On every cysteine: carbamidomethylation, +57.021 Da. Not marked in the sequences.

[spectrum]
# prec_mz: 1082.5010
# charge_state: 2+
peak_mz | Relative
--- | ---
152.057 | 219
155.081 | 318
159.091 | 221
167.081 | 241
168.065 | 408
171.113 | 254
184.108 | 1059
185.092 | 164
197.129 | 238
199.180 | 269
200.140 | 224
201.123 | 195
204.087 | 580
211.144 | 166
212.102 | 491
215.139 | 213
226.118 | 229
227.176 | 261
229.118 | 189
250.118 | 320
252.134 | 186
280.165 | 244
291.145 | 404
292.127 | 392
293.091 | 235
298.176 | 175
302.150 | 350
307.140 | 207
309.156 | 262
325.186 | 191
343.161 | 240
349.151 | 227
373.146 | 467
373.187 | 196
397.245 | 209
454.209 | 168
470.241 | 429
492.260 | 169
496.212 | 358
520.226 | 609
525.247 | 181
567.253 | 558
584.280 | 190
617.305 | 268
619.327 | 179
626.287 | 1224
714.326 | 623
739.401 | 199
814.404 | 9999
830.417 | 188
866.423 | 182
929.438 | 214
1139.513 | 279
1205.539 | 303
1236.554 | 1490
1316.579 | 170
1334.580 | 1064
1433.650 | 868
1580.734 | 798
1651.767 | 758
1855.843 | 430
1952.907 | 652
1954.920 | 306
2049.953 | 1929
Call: NPPGFAFVEFEDPRDAADAV (almost certain, 99%)
PTMs: none; Theoretical neutral mass: 2162.9909 Da; Cleavages seen: 10 of 19; Protein: Serine/arginine-rich splicing factor 3 (Srsf3, P84104); Location: 44-63; Specificity: one end was not made by the enzyme
Fragment ions:
- int(PG), 155.081
- y2-H2O, 171.113
- a2, 184.108
- int(VE-CO), 201.123
- b2, 212.102
- int(VE), 229.118
- int(PPG), 252.134
- b3-H2O, 291.145
- b3-NH3, 292.127
- int(PGF), 302.150
- b3, 309.156
- b4-NH3, 349.151
- int(PGFA), 373.187
- int(PPGFA), 470.241
- b5-NH3, 496.212
- b6-NH3, 567.253
- b6, 584.280
- int(PPGFAF), 617.305
- int(PGFAFV), 619.327
- int(PRDAAD), 626.287
- b7-NH3, 714.326
- y8, 814.404
- b8, 830.417
- y9, 929.438
- y11, 1205.539
- y12-H2O, 1316.579
- y12, 1334.580
- y13, 1433.650
- y14, 1580.734
- y15, 1651.767
- y17, 1855.843
- y18, 1952.907
- y19, 2049.953

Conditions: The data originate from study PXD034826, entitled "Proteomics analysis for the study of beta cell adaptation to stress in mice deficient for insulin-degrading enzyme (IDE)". Taxon: Mus musculus. Experimental condition: strain: NOD; material: pancreatic islets. enzyme=trypsin. Analysis was carried out on timsTOF. Charge deconvolution was applied to those fragments whose charge was readable.